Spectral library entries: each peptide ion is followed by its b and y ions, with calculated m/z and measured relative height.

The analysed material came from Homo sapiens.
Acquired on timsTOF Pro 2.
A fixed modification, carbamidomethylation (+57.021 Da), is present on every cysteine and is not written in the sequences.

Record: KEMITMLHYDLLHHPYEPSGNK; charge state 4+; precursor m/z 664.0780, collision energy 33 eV
mz:318.177 | I:49 | assignment:y3
mz:446.214 | I:73 | assignment:y8 2+
mz:492.754 | I:15 | assignment:b8 2+
mz:502.262 | I:45 | assignment:y5
mz:502.269 | I:47 | assignment:b4
mz:514.743 | I:58 | assignment:y9 2+
mz:574.286 | I:63 | assignment:b9 2+
mz:631.305 | I:42 | assignment:y6
mz:639.815 | I:51 | assignment:y11 2+
mz:688.341 | I:68 | assignment:b11 2+
mz:696.357 | I:79 | assignment:y12 2+
mz:734.358 | I:62 | assignment:b6
mz:753.870 | I:90 | assignment:y13 2+
mz:794.368 | I:34 | assignment:y7
mz:813.413 | I:68 | assignment:b13 2+
mz:835.402 | I:68 | assignment:y14 2+
mz:847.442 | I:51 | assignment:b7
mz:881.942 | I:60 | assignment:b14 2+
mz:891.421 | I:100 | assignment:y8
mz:903.932 | I:32 | assignment:y15 2+
mz:984.501 | I:18 | assignment:b8
mz:1028.480 | I:51 | assignment:y9
mz:1076.518 | I:35 | assignment:y18 2+
mz:1076.521 | I:51 | assignment:b17 2+
mz:1133.060 | I:76 | assignment:y19 2+
mz:1262.591 | I:48 | assignment:b10
mz:1391.707 | I:53 | assignment:y12
mz:1488.759 | I:21 | assignment:b12

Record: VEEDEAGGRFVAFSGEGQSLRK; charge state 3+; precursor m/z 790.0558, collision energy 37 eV
mz:229.118 | I:66 | assignment:b2
mz:303.214 | I:36 | assignment:y2
mz:344.709 | I:54 | assignment:y6 2+
mz:358.161 | I:34 | assignment:b3
mz:437.741 | I:51 | assignment:y8 2+
mz:473.188 | I:61 | assignment:b4
mz:481.257 | I:53 | assignment:y9 2+
mz:503.330 | I:14 | assignment:y4
mz:545.744 | I:56 | assignment:b10 2+
mz:554.791 | I:59 | assignment:y10 2+
mz:590.309 | I:64 | assignment:y11 2+
mz:595.278 | I:56 | assignment:b11 2+
mz:602.230 | I:42 | assignment:b5
mz:630.796 | I:43 | assignment:b12 2+
mz:673.268 | I:46 | assignment:b6
mz:688.410 | I:54 | assignment:y6
mz:791.428 | I:67 | assignment:y14 2+
mz:848.450 | I:48 | assignment:y16 2+
mz:874.474 | I:45 | assignment:y8
mz:883.968 | I:100 | assignment:y17 2+
mz:948.490 | I:25 | assignment:y18 2+
mz:961.506 | I:29 | assignment:y9
mz:1006.003 | I:49 | assignment:y19 2+
mz:1070.525 | I:48 | assignment:y20 2+
mz:1090.480 | I:32 | assignment:b10
mz:1108.575 | I:39 | assignment:y10
mz:1111.527 | I:37 | assignment:b21 2+
mz:1135.046 | I:50 | assignment:y21 2+
mz:1179.612 | I:33 | assignment:y11
mz:1260.585 | I:26 | assignment:b12
mz:1494.686 | I:15 | assignment:b14

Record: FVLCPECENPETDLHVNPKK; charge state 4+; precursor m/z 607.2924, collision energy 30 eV
mz:247.144 | I:58 | assignment:b2
mz:360.228 | I:57 | assignment:b3
mz:372.261 | I:32 | assignment:y3
mz:418.261 | I:76 | assignment:y7 2+
mz:486.303 | I:59 | assignment:y4
mz:520.259 | I:59 | assignment:b4
mz:526.298 | I:59 | assignment:y9 2+
mz:585.372 | I:50 | assignment:y5
mz:590.820 | I:26 | assignment:y10 2+
mz:617.312 | I:68 | assignment:b5
mz:639.346 | I:100 | assignment:y11 2+
mz:696.367 | I:39 | assignment:y12 2+
mz:722.431 | I:40 | assignment:y6
mz:746.354 | I:32 | assignment:b6
mz:760.889 | I:41 | assignment:y13 2+
mz:835.515 | I:47 | assignment:y7
mz:840.904 | I:57 | assignment:y14 2+
mz:906.385 | I:49 | assignment:b7
mz:921.395 | I:18 | assignment:b15 2+
mz:953.952 | I:47 | assignment:y16 2+
mz:1035.427 | I:35 | assignment:b8
mz:1051.589 | I:52 | assignment:y9
mz:1090.509 | I:18 | assignment:y18 2+
mz:1277.685 | I:44 | assignment:y11

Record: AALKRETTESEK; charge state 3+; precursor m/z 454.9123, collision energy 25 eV
mz:436.253 | I:97 | assignment:b8 2+
mz:490.238 | I:100 | assignment:y8 2+
mz:544.291 | I:92 | assignment:b10 2+
mz:554.286 | I:94 | assignment:y9 2+
mz:610.828 | I:63 | assignment:y10 2+
mz:646.346 | I:65 | assignment:y11 2+
mz:979.469 | I:82 | assignment:y8

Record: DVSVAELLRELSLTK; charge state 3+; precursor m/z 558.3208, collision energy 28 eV
mz:302.135 | I:54 | assignment:b3
mz:401.203 | I:13 | assignment:b4
mz:448.277 | I:26 | assignment:y4
mz:536.840 | I:39 | assignment:y9 2+
mz:561.361 | I:28 | assignment:y5
mz:601.283 | I:49 | assignment:b6
mz:636.880 | I:100 | assignment:y11 2+
mz:686.414 | I:46 | assignment:y12 2+
mz:690.403 | I:28 | assignment:y6
mz:729.930 | I:87 | assignment:y13 2+

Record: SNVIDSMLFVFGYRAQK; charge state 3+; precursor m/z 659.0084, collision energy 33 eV
mz:202.082 | I:62 | assignment:b2
mz:301.151 | I:44 | assignment:b3
mz:414.235 | I:55 | assignment:b4
mz:435.235 | I:56 | assignment:y7 2+
mz:558.303 | I:100 | assignment:y9 2+
mz:614.846 | I:61 | assignment:y10 2+
mz:616.294 | I:54 | assignment:b6
mz:665.373 | I:46 | assignment:y5
mz:680.366 | I:50 | assignment:y11 2+
mz:722.394 | I:92 | assignment:y6
mz:723.882 | I:82 | assignment:y12 2+
mz:781.395 | I:51 | assignment:y13 2+
mz:837.937 | I:75 | assignment:y14 2+
mz:860.418 | I:34 | assignment:b8
mz:869.463 | I:84 | assignment:y7
mz:887.471 | I:56 | assignment:y15 2+
mz:968.531 | I:29 | assignment:y8
mz:1007.487 | I:18 | assignment:b9
mz:1106.555 | I:60 | assignment:b10
mz:1115.600 | I:34 | assignment:y9
mz:1228.684 | I:37 | assignment:y10
mz:1446.756 | I:44 | assignment:y12
mz:1561.783 | I:34 | assignment:y13

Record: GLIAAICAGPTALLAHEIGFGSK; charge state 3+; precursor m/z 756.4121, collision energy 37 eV
mz:284.197 | I:57 | assignment:b3
mz:291.166 | I:23 | assignment:y3
mz:355.234 | I:40 | assignment:b4
mz:426.271 | I:44 | assignment:b5
mz:437.725 | I:8 | assignment:y8 2+
mz:438.235 | I:26 | assignment:y4
mz:473.243 | I:13 | assignment:y9 2+
mz:495.256 | I:14 | assignment:y5
mz:539.355 | I:9 | assignment:b6
mz:586.327 | I:12 | assignment:y11 2+
mz:608.340 | I:9 | assignment:y6
mz:621.846 | I:17 | assignment:y12 2+
mz:699.386 | I:11 | assignment:b7
mz:720.896 | I:17 | assignment:y14 2+
mz:737.383 | I:15 | assignment:y7
mz:749.407 | I:23 | assignment:y15 2+
mz:770.423 | I:19 | assignment:b8
mz:784.925 | I:47 | assignment:y16 2+
mz:827.444 | I:12 | assignment:b9
mz:864.941 | I:100 | assignment:y17 2+
mz:874.442 | I:22 | assignment:y8
mz:921.483 | I:63 | assignment:y18 2+
mz:945.479 | I:7 | assignment:y9
mz:957.001 | I:14 | assignment:y19 2+
mz:992.520 | I:22 | assignment:y20 2+
mz:1049.062 | I:13 | assignment:y21 2+
mz:1058.563 | I:11 | assignment:y10
mz:1096.582 | I:11 | assignment:b12
mz:1171.647 | I:9 | assignment:y11
mz:1242.684 | I:17 | assignment:y12
mz:1440.785 | I:7 | assignment:y14
mz:1497.806 | I:7 | assignment:y15
mz:1568.843 | I:17 | assignment:y16

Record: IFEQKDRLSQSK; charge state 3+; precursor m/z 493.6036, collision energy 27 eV
mz:261.160 | I:4 | assignment:b2
mz:362.203 | I:9 | assignment:y3
mz:417.227 | I:7 | assignment:y7 2+
mz:449.235 | I:4 | assignment:y4
mz:481.275 | I:7 | assignment:y8 2+
mz:515.788 | I:6 | assignment:b8 2+
mz:545.304 | I:31 | assignment:y9 2+
mz:559.304 | I:2 | assignment:b9 2+
mz:562.320 | I:4 | assignment:y5
mz:609.826 | I:70 | assignment:y10 2+
mz:623.333 | I:7 | assignment:b10 2+
mz:666.849 | I:8 | assignment:b11 2+
mz:683.360 | I:100 | assignment:y11 2+
mz:718.421 | I:7 | assignment:y6
mz:761.383 | I:3 | assignment:b6
mz:833.448 | I:7 | assignment:y7
mz:917.484 | I:6 | assignment:b7
mz:961.543 | I:2 | assignment:y8
mz:1089.601 | I:3 | assignment:y9
mz:1218.644 | I:1 | assignment:y10

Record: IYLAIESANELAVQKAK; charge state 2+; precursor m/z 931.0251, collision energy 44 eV
mz:277.155 | I:50 | assignment:b2
mz:346.245 | I:34 | assignment:y3
mz:390.239 | I:100 | assignment:b3
mz:461.276 | I:72 | assignment:b4
mz:474.303 | I:66 | assignment:y4
mz:573.372 | I:49 | assignment:y5
mz:574.360 | I:51 | assignment:b5
mz:644.409 | I:60 | assignment:y6
mz:703.403 | I:36 | assignment:b6
mz:757.493 | I:48 | assignment:y7
mz:790.435 | I:50 | assignment:b7
mz:886.536 | I:41 | assignment:y8
mz:975.515 | I:45 | assignment:b9
mz:1000.579 | I:53 | assignment:y9
mz:1071.616 | I:27 | assignment:y10
mz:1104.557 | I:34 | assignment:b10
mz:1158.648 | I:28 | assignment:y11
mz:1217.641 | I:15 | assignment:b11
mz:1287.690 | I:32 | assignment:y12
mz:1288.678 | I:26 | assignment:b12
mz:1387.747 | I:42 | assignment:b13
mz:1400.774 | I:32 | assignment:y13
mz:1471.812 | I:49 | assignment:y14
mz:1584.896 | I:24 | assignment:y15

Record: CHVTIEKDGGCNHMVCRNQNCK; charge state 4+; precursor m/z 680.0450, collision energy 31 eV
mz:298.097 | I:88 | assignment:b2
mz:397.165 | I:76 | assignment:b3
mz:492.234 | I:100 | assignment:b8 2+
mz:868.435 | I:53 | assignment:b7
mz:925.369 | I:26 | assignment:y15 2+

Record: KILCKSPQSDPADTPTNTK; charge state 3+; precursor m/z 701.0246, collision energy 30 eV
mz:530.251 | I:100 | assignment:y10 2+
mz:579.303 | I:96 | assignment:b10 2+
mz:643.396 | I:33 | assignment:b5
mz:776.378 | I:35 | assignment:y7
mz:927.457 | I:52 | assignment:b17 2+
mz:944.468 | I:48 | assignment:y9
mz:986.986 | I:68 | assignment:y18 2+
mz:1146.527 | I:7 | assignment:y11

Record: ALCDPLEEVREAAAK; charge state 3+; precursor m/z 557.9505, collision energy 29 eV
mz:289.187 | I:24 | assignment:y3
mz:460.186 | I:17 | assignment:b4
mz:558.306 | I:32 | assignment:y10 2+
mz:606.833 | I:100 | assignment:y11 2+
mz:645.368 | I:11 | assignment:y6
mz:656.814 | I:5 | assignment:b11 2+
mz:664.346 | I:33 | assignment:y12 2+
mz:744.362 | I:28 | assignment:y13 2+
mz:744.436 | I:13 | assignment:y7
mz:763.369 | I:10 | assignment:b14 2+
mz:799.365 | I:8 | assignment:b7
mz:800.904 | I:13 | assignment:y14 2+
mz:873.479 | I:12 | assignment:y8
mz:1002.521 | I:5 | assignment:y9
mz:1115.605 | I:4 | assignment:y10
mz:1212.658 | I:10 | assignment:y11